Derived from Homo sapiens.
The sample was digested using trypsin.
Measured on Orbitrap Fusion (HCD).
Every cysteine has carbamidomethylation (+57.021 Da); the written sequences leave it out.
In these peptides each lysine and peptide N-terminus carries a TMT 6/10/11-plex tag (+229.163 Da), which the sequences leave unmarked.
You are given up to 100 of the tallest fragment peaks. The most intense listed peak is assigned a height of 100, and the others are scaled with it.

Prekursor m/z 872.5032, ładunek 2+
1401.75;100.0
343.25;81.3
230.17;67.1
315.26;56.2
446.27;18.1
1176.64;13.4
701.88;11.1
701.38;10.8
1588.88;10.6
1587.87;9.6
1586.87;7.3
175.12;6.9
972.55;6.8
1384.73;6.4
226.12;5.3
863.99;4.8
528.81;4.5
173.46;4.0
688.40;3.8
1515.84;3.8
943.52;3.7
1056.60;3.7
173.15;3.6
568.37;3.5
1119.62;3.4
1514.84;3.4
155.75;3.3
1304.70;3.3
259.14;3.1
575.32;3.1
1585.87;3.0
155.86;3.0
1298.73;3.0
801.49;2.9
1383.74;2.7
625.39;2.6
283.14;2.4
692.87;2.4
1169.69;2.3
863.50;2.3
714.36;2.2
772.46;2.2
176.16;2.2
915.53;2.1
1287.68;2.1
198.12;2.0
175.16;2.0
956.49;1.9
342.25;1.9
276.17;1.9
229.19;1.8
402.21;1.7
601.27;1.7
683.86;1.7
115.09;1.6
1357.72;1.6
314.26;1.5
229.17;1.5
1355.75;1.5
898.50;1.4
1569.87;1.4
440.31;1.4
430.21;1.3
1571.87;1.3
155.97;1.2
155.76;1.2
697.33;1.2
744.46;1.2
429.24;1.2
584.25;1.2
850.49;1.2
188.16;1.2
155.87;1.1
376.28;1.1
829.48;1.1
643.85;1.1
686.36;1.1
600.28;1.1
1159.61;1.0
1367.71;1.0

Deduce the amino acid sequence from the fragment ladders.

The precursor at m/z 872.5032 with charge 2+ has a neutral mass of 1742.992 Da.

Stepping through the y ions from the C-terminus, beginning from water plus a proton (19.018):
y1 175.12: +156.10 = R
y2 276.17: +101.05 = T
y4 446.27: +170.10 = perhaps A + V, or G + L/I (order unknown)
y5 575.32: +129.05 = E
y6 688.40: +113.08 = L/I
y7 801.49: +113.09 = L/I
y8 915.53: +114.04 = N
y9 972.55: +57.02 = G
y10 1119.62: +147.07 = F
y11 1176.64: +57.02 = G
y12 1304.70: +128.06 = Q
y13 1401.75: +97.05 = P
Step from the last y ion to MH+: 342.25 = L/I with the terminal +229.16

The b ladder begins at 1.007 (a proton) and is read from the N-terminus:
b1 343.25: +342.24 = L/I with the terminal +229.16
b2 440.31: +97.06 = P
b3 568.37: +128.06 = Q
b4 625.39: +57.02 = G
b5 772.46: +147.07 = F
b6 829.48: +57.02 = G
b7 943.52: +114.04 = N
b8 1056.60: +113.08 = L/I
b9 1169.69: +113.09 = L/I
b10 1298.73: +129.04 = E
b11 1355.75: +57.02 = G
From the last b ion to the whole peptide (MH+ - H2O): 370.24 = an open gap

Joining the ladders at b 1355.75 and y 276.17: 113.09 = L/I

matched_peptide = IPQGFGNLLEGLTR; calculated_mass = 1742.988 Da. Telling L from I takes more than these masses.

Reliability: 0.99
Marked peaks:
1401.75 y13
343.25 b1
230.17 cleaved tag
315.26 a1
446.27 y4
1176.64 y11
701.88 y13++ isotope
701.38 y13++
175.12 y1
972.55 y9
1384.73 y13-NH3
226.12 internal PQ
863.99 precursor-NH3++
688.40 y6
943.52 b7
1056.60 b8
568.37 b3
1119.62 y10
1304.70 y12
259.14 y2-NH3
575.32 y5
1298.73 b10
801.49 y7
1383.74 y13-H2O
625.39 b4
283.14 internal PQG
692.87 y13-NH3++
1169.69 b9
863.50 precursor-H2O++
772.46 b5
915.53 y8
1287.68 y12-NH3
198.12 internal PQ-CO
276.17 y2
601.27 internal PQGFGN
1355.75 b11
898.50 y8-NH3
440.31 b2
430.21 internal PQGF
744.46 a5
429.24 y4-NH3
829.48 b6
643.85 y12-H2O++
1159.61 y11-NH3